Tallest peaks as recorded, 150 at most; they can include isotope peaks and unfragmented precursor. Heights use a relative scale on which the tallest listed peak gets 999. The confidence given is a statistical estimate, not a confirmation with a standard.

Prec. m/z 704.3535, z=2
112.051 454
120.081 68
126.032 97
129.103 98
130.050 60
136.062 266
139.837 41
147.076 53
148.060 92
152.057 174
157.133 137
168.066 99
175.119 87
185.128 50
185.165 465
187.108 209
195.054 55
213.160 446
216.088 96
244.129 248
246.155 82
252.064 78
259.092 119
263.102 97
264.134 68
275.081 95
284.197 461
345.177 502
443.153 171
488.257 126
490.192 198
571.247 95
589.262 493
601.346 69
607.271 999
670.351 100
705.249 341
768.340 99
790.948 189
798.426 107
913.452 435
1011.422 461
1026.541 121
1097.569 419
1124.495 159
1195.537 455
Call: IVALDQS(+79.97)LNQAR - 99%
Chemical formula: C56H99N18O22P
Calculated mass: 1406.6919 Da
Bond coverage: 8 of 11
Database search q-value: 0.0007
Measured neutral mass: 1406.692 Da
Stretches of unproven order: I1-V2, D5-Q6, N9-Q10
Labelled peaks:
| m/z | ion |
|---|---|
| 157.133 | internal AL-CO |
| 175.119 | y1 |
| 185.128 | internal AL |
| 185.165 | a2 |
| 213.160 | b2 |
| 246.155 | y2 |
| 284.197 | b3 |
| 488.257 | y4 |
| 601.346 | y5 |
| 768.340 | y6 |
| 798.426 | y7-H3PO4 |
| 913.452 | y8-H3PO4 |
| 1011.422 | y8 |
| 1026.541 | y9-H3PO4 |
| 1097.569 | y10-H3PO4 |
| 1124.495 | y9 |
| 1195.537 | y10 |

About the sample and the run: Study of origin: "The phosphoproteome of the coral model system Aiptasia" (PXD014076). The sample under study is from Exaiptasia diaphana. Sample details: material: whole anemones; extract: TiO2 phosphopeptide enrichment after high pH fractionation. Proteolysis: trypsin. Multiply charged fragments may be listed at their singly charged m/z, since the data were charge-deconvoluted.